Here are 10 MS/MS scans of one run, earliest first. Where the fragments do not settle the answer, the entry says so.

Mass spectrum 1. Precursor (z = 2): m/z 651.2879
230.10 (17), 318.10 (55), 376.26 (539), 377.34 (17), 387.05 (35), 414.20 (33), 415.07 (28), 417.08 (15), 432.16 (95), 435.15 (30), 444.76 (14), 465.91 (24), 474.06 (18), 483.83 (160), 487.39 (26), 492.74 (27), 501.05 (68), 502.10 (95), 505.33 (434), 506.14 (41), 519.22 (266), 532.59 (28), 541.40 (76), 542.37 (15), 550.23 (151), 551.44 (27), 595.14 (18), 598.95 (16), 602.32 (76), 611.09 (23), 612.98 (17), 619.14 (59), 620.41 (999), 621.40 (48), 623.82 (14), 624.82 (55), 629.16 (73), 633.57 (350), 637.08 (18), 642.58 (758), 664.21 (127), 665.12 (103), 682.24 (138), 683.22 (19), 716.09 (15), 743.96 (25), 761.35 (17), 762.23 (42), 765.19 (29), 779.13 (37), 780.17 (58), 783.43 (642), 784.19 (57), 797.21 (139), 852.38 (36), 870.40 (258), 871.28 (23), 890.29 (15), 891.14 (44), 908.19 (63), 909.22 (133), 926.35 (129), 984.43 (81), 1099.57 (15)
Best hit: SDDNSYDEK[+229.1629] (prob. 99%)
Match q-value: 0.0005
Peak identities:
318.10	b3
376.26	y1
377.34	y1 isotope
414.20	b4-H2O
432.16	b4
483.83	y6-H2O^2+
487.39	y2-H2O
492.74	y6^2+
502.10	b5-NH3
505.33	y2
506.14	y2 isotope
519.22	b5
550.23	y7^2+
602.32	y3-H2O
620.41	y3
621.40	y3 isotope
642.58	parent-H2O^2+
664.21	b6-H2O
682.24	b6
683.22	b6 isotope
780.17	b7-NH3
783.43	y4
797.21	b7
852.38	y5-H2O
870.40	y5
871.28	y5 isotope
909.22	b8-NH3
926.35	b8
984.43	y6

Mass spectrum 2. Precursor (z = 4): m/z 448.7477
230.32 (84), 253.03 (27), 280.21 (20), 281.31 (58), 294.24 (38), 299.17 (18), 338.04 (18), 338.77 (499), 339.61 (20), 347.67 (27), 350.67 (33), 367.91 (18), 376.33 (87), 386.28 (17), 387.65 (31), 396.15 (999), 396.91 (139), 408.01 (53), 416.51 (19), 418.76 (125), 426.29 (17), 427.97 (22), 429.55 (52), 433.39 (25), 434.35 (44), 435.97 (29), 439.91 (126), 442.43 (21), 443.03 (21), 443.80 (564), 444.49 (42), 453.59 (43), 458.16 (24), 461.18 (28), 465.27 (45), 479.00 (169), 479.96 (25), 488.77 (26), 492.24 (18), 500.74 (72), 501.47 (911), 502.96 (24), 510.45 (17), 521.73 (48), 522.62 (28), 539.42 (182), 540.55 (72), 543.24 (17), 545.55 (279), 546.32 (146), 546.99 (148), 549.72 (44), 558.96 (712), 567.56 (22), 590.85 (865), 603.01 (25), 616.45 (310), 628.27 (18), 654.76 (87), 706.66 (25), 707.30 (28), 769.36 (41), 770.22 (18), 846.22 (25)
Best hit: [+229.1629]-K[+229.1629]LADDDDYK[+229.1629] + a sodium ion in place of a proton (+21.982 Da) (site open) (prob. 90%)
Peak identities:
338.77	y3^2+
376.33	y1
396.15	y4^2+
443.80	b4^2+
501.47	b5^2+
539.42	y2
540.55	y2 isotope
546.99	y7^2+
558.96	b6^2+

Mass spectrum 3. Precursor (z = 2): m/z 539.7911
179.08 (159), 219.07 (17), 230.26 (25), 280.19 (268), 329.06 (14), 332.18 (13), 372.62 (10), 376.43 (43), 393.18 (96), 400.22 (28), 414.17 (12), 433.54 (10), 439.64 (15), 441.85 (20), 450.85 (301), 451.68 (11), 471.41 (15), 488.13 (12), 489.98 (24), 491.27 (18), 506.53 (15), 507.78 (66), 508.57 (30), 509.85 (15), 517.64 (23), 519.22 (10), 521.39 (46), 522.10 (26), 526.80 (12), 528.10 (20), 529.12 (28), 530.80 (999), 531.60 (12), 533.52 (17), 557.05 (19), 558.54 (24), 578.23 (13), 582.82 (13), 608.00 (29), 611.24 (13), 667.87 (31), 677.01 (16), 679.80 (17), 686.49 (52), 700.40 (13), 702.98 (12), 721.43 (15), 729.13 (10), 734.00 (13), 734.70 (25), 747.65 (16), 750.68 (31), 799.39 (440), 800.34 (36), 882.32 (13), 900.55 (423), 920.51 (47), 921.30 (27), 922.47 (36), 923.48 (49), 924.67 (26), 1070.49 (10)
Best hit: [+229.1629]-VAASQLTC[+57.0215] (prob. 99%)
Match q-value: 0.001
Peak identities:
179.08	y1
280.19	y2
393.18	y3
400.22	b2
521.39	y4
530.80	parent-H2O^2+
558.54	b4
686.49	b5
799.39	b6
800.34	b6 isotope
900.55	b7

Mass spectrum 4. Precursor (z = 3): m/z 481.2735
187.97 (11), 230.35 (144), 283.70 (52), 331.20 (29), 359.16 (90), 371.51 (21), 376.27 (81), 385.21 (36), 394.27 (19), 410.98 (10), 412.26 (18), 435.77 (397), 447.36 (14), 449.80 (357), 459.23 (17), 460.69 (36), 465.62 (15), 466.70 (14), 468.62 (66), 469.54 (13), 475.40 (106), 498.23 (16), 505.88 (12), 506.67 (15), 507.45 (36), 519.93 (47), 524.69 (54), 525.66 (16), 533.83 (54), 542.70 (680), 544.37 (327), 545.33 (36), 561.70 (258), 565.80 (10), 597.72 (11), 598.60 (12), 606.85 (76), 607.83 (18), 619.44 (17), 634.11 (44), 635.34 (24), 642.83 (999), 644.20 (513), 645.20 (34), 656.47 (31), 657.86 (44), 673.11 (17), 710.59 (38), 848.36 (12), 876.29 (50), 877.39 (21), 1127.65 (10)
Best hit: [+229.1629]-EFIQEPAK[+229.1629] and a sodium ion in place of a proton (+21.982 Da), position not fixed by the fragments (prob. 90%)
Peak identities:
331.20	a1
359.16	b1
376.27	y1
449.80	b5^2+
468.62	y6^2+
475.40	parent-H2O^3+
524.69	b7-H2O^2+
542.70	y7^2+
544.37	y3
545.33	y3 isotope

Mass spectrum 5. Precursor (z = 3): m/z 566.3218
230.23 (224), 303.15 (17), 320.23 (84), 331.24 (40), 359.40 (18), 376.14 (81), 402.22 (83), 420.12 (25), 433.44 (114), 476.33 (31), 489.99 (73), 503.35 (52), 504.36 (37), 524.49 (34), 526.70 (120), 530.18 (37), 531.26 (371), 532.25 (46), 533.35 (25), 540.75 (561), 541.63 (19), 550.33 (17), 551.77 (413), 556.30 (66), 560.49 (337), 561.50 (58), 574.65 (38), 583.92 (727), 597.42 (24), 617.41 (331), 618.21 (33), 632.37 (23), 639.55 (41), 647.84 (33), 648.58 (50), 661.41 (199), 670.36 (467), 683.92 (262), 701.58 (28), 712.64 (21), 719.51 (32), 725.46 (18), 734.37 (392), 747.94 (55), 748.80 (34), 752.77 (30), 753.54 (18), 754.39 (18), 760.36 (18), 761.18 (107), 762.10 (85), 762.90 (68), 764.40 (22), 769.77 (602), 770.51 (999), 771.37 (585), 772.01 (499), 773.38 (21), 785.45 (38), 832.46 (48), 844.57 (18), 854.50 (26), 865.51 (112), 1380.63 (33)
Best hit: [+229.1629]-TAETSLPEIQK[+229.1629] with a sodium ion in place of a proton (+21.982 Da); the site is not settled (prob. 90%)
Peak identities:
303.15	a1
331.24	b1
376.14	y1
402.22	b2
433.44	y5^2+
489.99	y6^2+
503.35	a3
531.26	b3
532.25	b3 isotope
540.75	b8^2+
560.49	parent-H2O^3+
583.92	y8^2+
597.42	b9^2+
617.41	y3
632.37	b4
648.58	y9^2+
661.41	b10^2+
683.92	y10^2+
832.46	b6
865.51	y5

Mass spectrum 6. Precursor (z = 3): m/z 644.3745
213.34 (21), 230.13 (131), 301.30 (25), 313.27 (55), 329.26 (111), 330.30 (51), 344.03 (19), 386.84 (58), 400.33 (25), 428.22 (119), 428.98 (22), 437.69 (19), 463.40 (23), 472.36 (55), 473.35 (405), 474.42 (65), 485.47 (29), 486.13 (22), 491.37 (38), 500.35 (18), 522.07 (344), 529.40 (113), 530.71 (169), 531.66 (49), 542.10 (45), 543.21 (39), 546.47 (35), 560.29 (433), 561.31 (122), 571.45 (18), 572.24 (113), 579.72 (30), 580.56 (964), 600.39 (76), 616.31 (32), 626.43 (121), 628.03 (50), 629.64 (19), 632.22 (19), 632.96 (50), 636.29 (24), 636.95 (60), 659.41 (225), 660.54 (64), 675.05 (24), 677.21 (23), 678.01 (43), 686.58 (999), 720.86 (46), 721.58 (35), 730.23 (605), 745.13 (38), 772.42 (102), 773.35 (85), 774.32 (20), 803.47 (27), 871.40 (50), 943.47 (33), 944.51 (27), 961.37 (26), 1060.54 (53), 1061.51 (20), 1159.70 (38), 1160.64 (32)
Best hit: unknown

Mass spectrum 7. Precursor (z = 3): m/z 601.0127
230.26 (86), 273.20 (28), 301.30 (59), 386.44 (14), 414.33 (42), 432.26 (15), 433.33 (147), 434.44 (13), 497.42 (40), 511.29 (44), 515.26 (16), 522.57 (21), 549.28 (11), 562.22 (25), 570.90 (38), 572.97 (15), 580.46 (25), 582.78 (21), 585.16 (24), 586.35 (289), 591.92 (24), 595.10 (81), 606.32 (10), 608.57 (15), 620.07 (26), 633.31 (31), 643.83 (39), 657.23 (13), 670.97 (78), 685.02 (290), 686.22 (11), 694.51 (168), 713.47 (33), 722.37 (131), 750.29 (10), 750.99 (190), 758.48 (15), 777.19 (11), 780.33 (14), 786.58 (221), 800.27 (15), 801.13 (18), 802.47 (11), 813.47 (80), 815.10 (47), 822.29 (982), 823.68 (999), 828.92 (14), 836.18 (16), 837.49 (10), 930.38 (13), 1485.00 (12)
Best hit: none found

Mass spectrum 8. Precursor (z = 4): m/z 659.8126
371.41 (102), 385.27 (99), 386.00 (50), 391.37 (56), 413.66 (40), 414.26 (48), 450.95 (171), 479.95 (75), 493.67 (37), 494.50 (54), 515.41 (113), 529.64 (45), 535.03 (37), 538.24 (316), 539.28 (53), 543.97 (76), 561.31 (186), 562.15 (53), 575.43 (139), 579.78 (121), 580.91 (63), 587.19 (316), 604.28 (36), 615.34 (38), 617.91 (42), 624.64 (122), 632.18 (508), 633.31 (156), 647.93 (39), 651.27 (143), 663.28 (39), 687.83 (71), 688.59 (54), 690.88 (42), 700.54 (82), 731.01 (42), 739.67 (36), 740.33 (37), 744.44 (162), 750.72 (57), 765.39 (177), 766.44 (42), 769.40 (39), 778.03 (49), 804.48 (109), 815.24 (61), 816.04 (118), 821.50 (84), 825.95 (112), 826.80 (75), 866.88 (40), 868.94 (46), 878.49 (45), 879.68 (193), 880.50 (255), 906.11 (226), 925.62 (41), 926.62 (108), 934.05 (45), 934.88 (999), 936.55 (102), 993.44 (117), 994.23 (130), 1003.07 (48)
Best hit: [+229.1629]-TVMAHGC[+57.0215]YLSEEELNIFSER and a sodium ion in place of a proton (+21.982 Da), position not fixed by the fragments (prob. 90%)
Peak identities:
385.27	b5^2+
515.41	y8^2+
538.24	y4
539.28	y4 isotope
561.31	b3
562.15	b3 isotope
575.43	b8^2+
579.78	y9^2+
632.18	b4 or b9^2+
651.27	y5
687.83	y11^2+
744.44	y12^2+
765.39	y6
766.44	y6 isotope
769.40	b5
804.48	b12^2+
825.95	y13^2+
878.49	y7
906.11	y14^2+
934.88	y15^2+
936.55	b14^2+
993.44	b15^2+
1003.07	y16^2+

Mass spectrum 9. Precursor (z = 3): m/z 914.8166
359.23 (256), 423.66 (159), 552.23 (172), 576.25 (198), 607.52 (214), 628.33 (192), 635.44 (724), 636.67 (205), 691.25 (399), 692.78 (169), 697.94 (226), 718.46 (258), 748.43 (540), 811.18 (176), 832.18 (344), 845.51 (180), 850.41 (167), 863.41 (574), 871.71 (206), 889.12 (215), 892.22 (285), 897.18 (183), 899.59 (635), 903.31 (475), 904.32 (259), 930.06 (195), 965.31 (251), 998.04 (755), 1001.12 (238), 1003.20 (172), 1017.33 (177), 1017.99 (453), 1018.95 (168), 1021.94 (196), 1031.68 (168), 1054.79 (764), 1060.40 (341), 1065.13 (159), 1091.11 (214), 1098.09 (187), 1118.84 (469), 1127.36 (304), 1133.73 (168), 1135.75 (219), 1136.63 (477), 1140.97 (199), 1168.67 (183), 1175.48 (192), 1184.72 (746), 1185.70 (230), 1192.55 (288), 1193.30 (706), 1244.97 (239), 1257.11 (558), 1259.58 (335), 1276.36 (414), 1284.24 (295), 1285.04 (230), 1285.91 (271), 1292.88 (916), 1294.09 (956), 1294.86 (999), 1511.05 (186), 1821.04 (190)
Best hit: [+229.1629]-ELYLSNNGIEVIEGLENNNK[+229.1629] with a sodium ion in place of a proton (+21.982 Da); the site is not settled (prob. 40%)
Peak identities:
359.23	b1
607.52	a3
635.44	b3
692.78	b10^2+
718.46	y4
748.43	b4
863.41	b13^2+
892.22	b14^2+
998.04	y16^2+
1017.33	y7
1054.79	y17^2+
1127.36	b18^2+
1192.55	y19^2+
1259.58	y9

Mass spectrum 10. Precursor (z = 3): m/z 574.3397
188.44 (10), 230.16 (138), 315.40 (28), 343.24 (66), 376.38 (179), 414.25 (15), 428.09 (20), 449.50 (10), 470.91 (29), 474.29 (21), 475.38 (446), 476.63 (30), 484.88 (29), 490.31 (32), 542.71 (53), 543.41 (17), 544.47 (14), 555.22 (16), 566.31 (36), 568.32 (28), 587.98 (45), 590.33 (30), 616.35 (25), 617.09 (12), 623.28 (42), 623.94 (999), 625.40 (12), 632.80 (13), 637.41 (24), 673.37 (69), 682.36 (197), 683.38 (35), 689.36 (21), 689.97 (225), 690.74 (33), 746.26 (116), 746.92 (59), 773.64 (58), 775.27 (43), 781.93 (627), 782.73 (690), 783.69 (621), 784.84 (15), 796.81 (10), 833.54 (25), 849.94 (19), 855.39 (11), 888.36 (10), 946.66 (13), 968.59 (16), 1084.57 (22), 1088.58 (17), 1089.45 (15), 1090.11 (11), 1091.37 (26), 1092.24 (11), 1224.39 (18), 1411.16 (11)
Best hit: [+229.1629]-LFFPVIYDVK[+229.1629] and a sodium ion in place of a proton (+21.982 Da), position not fixed by the fragments (prob. 90%)
Peak identities:
343.24	b1
376.38	y1
474.29	b6^2+
475.38	y2
490.31	b2
542.71	y7^2+
568.32	parent-H2O^3+
616.35	y8^2+
623.94	b8^2+
637.41	b3
673.37	b9^2+
689.97	y9^2+
775.27	y4
833.54	b5
946.66	b6
1084.57	y7

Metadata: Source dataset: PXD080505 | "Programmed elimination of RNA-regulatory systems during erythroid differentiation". The study's record names Homo sapiens and Mus musculus. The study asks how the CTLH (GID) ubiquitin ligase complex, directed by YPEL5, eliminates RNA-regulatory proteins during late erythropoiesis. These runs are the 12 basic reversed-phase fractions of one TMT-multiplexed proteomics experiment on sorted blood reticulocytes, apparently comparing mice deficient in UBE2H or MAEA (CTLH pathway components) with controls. Recorded for this sample: material: sorted blood reticulocytes; method: TMT multiplexed, SPS-MS3 with FAIMS; fraction: BPRP fraction 02. Digestion: trypsin. The data were collected using CID fragmentation. Fragment masses are of low resolution, good to about 0.5 m/z.